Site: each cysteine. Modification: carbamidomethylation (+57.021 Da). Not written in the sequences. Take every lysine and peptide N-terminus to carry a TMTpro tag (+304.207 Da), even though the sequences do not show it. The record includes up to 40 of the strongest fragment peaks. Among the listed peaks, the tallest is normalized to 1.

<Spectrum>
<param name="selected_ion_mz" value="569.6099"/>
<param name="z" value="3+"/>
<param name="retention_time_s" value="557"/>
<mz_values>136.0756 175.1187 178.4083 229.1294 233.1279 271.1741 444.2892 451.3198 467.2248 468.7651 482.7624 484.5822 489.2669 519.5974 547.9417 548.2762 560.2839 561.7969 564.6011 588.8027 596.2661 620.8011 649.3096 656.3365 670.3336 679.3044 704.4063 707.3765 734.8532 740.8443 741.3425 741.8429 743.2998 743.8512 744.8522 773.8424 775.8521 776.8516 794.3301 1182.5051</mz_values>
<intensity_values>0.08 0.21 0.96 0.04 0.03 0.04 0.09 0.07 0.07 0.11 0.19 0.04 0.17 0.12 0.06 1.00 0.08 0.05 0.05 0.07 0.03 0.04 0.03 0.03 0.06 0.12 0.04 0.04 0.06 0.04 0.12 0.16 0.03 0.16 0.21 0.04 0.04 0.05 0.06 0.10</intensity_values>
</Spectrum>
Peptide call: RPYQDM(ox)EYER
Conf.: 90%
Calculated monoisotopic mass: 1705.8055 Da | Share of listed intensity explained: 40% | Cleavages seen: 4 of 9 | Neutral mass: 1705.808 Da
Fragment matches: parent-CH4SO^3+ at 548.28 | y1 at 175.12 | b5^2+ at 482.76 | y5-CH4SO at 679.30 | y9-CH4SO at 1182.51 | imm Y at 136.08 | y3 at 467.22 | y6-CH4SO at 794.33 | b7^2+ at 620.80 | b2-NH3^2+ at 271.17 | b3-NH3 at 704.41 | y4 at 596.27 | y5 at 743.30

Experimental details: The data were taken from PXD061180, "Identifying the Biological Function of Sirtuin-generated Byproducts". Organism(s): Homo sapiens. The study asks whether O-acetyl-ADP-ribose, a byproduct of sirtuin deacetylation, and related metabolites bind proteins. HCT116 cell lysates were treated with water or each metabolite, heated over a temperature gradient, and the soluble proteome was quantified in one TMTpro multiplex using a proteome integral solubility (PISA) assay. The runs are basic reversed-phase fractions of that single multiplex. Experimental condition: strain: HCT116; material: cell lysate; extract: soluble fraction after 48-58 °C heat gradient; multiplexed treatments: water control, O-acetyl-ADP-ribose, ADP-ribose, nicotinamide, NAD, AMP (1 mM each). Cleaved with trypsin. Instrument = Orbitrap Fusion Lumos; fragmentation = HCD.